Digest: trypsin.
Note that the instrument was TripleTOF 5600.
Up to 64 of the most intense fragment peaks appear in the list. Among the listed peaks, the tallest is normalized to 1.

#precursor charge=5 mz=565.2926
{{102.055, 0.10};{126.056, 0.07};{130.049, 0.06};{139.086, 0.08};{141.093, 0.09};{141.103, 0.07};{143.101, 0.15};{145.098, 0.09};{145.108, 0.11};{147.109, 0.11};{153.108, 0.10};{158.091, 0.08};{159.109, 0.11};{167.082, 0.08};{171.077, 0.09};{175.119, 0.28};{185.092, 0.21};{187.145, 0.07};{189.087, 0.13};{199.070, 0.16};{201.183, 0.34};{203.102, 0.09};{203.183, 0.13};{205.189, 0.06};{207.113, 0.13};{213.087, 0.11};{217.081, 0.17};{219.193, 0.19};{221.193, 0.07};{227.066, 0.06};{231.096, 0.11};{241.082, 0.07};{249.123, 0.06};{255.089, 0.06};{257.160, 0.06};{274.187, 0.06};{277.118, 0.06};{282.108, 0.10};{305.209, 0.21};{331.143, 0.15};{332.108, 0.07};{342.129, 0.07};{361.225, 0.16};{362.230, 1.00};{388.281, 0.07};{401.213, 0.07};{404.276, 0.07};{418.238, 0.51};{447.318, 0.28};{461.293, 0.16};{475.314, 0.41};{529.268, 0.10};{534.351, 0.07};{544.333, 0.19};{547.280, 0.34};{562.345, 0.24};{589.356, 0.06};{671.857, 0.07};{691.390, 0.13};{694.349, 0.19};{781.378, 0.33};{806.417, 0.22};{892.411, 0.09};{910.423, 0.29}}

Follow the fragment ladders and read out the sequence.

The precursor, m/z 565.2926 with charge state 5+, has neutral mass 2821.427 Da.

y series read C-terminus first; origin at water plus a proton (19.018):
y1 175.119: +156.101 = R
y2 274.187: +99.068 = V
y3 361.225: +87.038 = S
y4 418.238: +57.013 = G
y5 547.280: +129.042 = E
y6 694.349: +147.069 = F
y7 781.378: +87.029 = S
y8 910.423: +129.045 = E
Remaining mass between the last y ion and MH+: 1912.01 = an unresolved gap

b ions, from the N-terminus, starting at a proton (1.007):
b1 362.230: +361.223 = G with the terminal +304.21
b2 475.314: +113.084 = L/I
b3 562.345: +87.031 = S
b4 691.390: +129.045 = E
b5 806.417: +115.027 = D

b 806.417 plus y 910.423 differs from the neutral mass plus two protons by 1106.60 = an unresolved gap

Partial sequence: (+304.21)-GLSED<1106.60>ESFEGSVR. Mass does not tell L from I, so L stands for either.

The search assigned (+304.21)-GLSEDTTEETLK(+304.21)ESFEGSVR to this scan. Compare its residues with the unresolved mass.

1106.60 = TTEETLK(+304.21) (calculated 1106.613)
Its calculated mass is 2821.444 Da, and the precursor gives 2821.427.

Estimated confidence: almost certain, 99%
Assigned peaks: [(362.230, "b1"), (418.238, "y4"), (475.314, "b2"), (547.280, "y5"), (781.378, "y7"), (910.423, "y8"), (447.318, "a2"), (175.119, "y1"), (562.345, "b3"), (806.417, "b5"), (305.209, "cleaved tag"), (185.092, "int(TT-H2O)"), (694.349, "y6"), (544.333, "b3-H2O"), (217.081, "int(SE)"), (199.070, "int(SE-H2O)"), (361.225, "y3"), (691.390, "b4"), (189.087, "int(SE-CO)"), (213.087, "int(TE-H2O)"), (231.096, "int(TE)"), (102.055, "imm E"), (529.268, "y5-H2O"), (203.102, "int(TT)"), (892.411, "y8-H2O"), (158.091, "y1-NH3"), (671.857, "y9(2+)"), (401.213, "y4-NH3"), (534.351, "a3"), (332.108, "int(SED)"), (277.118, "int(FE)"), (249.123, "int(FE-CO)"), (274.187, "y2"), (257.160, "y2-NH3")]